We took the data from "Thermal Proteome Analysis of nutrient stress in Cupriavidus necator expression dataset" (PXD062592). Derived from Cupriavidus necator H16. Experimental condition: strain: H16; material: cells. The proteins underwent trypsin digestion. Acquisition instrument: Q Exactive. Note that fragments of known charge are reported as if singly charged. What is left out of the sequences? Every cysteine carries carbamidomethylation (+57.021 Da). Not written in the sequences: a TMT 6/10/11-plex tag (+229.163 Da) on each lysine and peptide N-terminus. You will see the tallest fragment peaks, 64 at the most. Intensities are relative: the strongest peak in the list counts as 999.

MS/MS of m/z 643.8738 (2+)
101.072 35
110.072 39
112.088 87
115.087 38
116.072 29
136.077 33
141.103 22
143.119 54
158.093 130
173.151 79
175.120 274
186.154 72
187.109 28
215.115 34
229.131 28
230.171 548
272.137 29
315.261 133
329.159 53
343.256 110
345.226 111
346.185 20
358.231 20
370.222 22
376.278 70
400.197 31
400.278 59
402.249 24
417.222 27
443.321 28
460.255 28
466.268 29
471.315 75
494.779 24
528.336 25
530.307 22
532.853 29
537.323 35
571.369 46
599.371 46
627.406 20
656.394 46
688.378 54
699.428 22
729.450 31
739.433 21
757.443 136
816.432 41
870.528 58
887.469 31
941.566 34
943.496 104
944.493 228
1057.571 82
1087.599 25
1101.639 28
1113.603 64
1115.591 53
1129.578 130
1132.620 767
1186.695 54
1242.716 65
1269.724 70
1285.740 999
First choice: LGAQGTIAGGGR, 0.99
Theoretical neutral mass: 1285.7305 Da | Error: +1.9 ppm | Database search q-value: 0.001 | Source protein: Histidine--tRNA ligase (hisS, Q0K963) | Position in protein: 296-307 | Species: Cupriavidus necator | Residues whose order the peaks leave open: none
Labelled peaks:
- 230.171: tag ion
- 175.120: y1
- 944.493: y11
- 757.443: b6
- 315.261: a1
- 158.093: y1-17
- 343.256: b1
- 112.088: immonium R-17
- 471.315: b3
- 400.278: b2
- 870.528: b7
- 688.378: y8
- 329.159: y4-17
- 656.394: b5
- 599.371: b4
- 816.432: y9
- 101.072: immonium Q
- 941.566: b8
- 215.115: y2-17
- 729.450: a6
- 887.469: y10
- 400.197: y5-17
- 272.137: y3-17
- 443.321: a3
- 417.222: y5
- 530.307: y6
- 739.433: b6-18
- 346.185: y4